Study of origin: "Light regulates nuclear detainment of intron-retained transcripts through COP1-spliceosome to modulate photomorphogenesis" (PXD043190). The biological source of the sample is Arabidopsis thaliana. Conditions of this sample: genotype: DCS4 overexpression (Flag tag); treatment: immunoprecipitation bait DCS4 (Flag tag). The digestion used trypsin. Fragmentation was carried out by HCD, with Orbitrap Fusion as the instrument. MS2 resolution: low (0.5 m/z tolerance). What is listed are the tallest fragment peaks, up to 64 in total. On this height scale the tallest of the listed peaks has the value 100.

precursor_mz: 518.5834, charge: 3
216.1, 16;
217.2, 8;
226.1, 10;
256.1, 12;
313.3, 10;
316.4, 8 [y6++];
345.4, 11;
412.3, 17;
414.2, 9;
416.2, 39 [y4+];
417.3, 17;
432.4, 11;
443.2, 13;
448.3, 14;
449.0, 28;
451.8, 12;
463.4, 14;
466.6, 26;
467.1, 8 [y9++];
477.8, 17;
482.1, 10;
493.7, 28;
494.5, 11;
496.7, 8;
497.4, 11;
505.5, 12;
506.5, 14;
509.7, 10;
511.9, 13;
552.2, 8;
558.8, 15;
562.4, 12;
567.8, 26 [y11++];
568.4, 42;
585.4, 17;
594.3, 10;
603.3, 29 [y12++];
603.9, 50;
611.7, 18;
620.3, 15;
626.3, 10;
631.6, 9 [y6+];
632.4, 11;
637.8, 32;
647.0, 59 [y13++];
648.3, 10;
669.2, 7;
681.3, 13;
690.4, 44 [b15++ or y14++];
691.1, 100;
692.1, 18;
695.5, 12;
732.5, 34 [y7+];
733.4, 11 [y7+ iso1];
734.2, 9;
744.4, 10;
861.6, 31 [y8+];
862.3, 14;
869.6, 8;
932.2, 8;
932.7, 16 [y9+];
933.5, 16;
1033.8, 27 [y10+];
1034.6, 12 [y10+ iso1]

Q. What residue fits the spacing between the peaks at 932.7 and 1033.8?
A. The observed gap, 101.1, agrees with the residue mass of threonine (T), 101.0.

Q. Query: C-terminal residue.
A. R = arginine.

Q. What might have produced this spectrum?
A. SSSSATTAETSKPSGR, probability 99%

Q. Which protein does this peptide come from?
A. Lysine--tRNA ligase, chloroplastic/mitochondrial (OVA5, Q9LJE2), residues 52 to 67 (shared; other genes: 1).

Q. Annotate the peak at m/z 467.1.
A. The identity of the m/z 467.1 peak is y9++: the last 9 residues (AETSKPSGR), charge 2+.

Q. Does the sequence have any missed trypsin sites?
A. None present.

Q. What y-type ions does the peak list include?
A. y4, y6, y7, y8, y9, y10, y11, y12 and y13.